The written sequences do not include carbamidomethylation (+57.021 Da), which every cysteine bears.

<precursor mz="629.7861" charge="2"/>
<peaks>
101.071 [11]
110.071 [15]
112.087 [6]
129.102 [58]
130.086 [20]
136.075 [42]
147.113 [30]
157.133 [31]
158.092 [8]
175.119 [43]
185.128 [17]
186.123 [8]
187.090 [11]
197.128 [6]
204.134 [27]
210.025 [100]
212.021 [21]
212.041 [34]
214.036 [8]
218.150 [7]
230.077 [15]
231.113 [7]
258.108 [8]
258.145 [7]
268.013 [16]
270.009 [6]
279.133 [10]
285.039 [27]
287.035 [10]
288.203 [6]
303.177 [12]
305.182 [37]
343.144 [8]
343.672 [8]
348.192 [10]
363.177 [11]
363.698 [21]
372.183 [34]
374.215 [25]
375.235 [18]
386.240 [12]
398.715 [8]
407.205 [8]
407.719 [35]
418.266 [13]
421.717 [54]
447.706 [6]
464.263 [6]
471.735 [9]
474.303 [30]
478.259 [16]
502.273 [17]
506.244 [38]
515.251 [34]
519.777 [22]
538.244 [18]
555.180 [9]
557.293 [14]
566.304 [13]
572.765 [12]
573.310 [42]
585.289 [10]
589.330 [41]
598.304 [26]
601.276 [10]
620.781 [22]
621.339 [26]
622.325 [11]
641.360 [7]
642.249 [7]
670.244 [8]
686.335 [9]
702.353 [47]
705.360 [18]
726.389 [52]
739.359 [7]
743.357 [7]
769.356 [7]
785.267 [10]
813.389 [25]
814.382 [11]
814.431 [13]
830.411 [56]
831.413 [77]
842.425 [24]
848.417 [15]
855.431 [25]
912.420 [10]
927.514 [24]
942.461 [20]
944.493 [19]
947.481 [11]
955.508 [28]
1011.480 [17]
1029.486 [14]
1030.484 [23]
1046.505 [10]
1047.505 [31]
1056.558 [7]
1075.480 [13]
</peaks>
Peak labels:
110.071,imm(H)
112.087,imm(R-NH3)
158.092,y1-NH3
175.119,y1
230.077,b3
288.203,y2
363.698,y6²⁺
375.235,y3
471.735,y8²⁺
474.303,y4
506.244,y9-H2O²⁺
515.251,y9²⁺
572.765,y10²⁺
589.330,y5
601.276,y11²⁺
620.781,prec-H2O²⁺
642.249,a7
670.244,b7
726.389,y6
785.267,b8
855.431,y7
942.461,y8
1011.480,y9-H2O
1029.486,y9
Proposed peptide: GGDSSEHDVSLR 99%
Explained intensity: 24%
Backbone bonds with an ion: 11 of 11
Organism: Prevotella intermedia
Neutral mass: 1257.558 Da
Specificity: one end was not made by the enzyme

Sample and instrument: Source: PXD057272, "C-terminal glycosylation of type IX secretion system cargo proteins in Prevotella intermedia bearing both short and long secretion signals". The sample is from Prevotella intermedia ATCC 25611 = DSM 20706. Conditions of this sample: strain: ATCC 25611; medium: brain-heart infusion and tryptic soy broth with hemin, vitamin K and cysteine; time: 24 h growth. Digestion of the proteins employed trypsin. Source instrument: Orbitrap Fusion Lumos.